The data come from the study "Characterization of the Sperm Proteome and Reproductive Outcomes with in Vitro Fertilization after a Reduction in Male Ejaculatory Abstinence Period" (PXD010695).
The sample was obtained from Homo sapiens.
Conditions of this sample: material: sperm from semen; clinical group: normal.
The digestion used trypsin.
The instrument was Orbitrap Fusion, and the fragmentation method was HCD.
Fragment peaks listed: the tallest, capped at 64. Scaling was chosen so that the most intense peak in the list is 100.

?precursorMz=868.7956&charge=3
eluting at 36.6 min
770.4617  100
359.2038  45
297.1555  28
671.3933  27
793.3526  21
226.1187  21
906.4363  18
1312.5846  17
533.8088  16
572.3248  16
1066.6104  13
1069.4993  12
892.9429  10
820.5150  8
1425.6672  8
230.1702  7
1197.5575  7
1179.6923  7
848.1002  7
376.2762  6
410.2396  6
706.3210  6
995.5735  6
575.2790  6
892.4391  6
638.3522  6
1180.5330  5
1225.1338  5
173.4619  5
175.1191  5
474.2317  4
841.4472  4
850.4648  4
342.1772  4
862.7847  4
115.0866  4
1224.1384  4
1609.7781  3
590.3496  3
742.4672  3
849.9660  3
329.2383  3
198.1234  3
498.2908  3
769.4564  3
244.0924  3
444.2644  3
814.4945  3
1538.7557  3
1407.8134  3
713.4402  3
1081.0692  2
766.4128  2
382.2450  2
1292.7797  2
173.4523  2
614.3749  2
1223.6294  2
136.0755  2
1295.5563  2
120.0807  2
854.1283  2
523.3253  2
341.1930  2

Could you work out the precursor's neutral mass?
2603.365 Da, calculated as (m/z − 1.00728) × 3.

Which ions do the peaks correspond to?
{"y1": 175.12, "y3": 359.20, "y4": 474.23, "y5": 575.28, "y6": 706.32, "y7": 793.35, "y8": 906.44, "y9": 1069.50, "y10": 1197.56, "y11": 1312.58, "y12": 1425.67, "y13": 1538.76, "y14": 1609.78, "b1": 329.24, "b3": 572.32, "b4": 671.39, "b5": 770.46, "b7": 995.57, "b8": 1066.61, "b9": 1179.69, "b10": 1292.78, "b11": 1407.81, "y3-H2O": 341.19, "y3-NH3": 342.18, "y10-NH3": 1180.53, "y11-NH3": 1295.56, "a5": 742.47, "p-H2O 3+": 862.78, "int PQ-CO": 198.12, "int PQ": 226.12, "int QD": 244.09, "int PQA": 297.16, "int PQAL": 410.24, "int PQALL": 523.33, "int PQALLD": 638.35, "imm Y": 136.08, "cleaved tag": 230.17}

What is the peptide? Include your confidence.
  (+229.16)-VQDVVPQALLDQYLSMTDPSR	90%

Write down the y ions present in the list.
y1, y3, y4, y5, y6, y7, y8, y9, y10, y11, y12, y13 and y14.

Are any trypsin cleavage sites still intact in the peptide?
Missed sites: 0.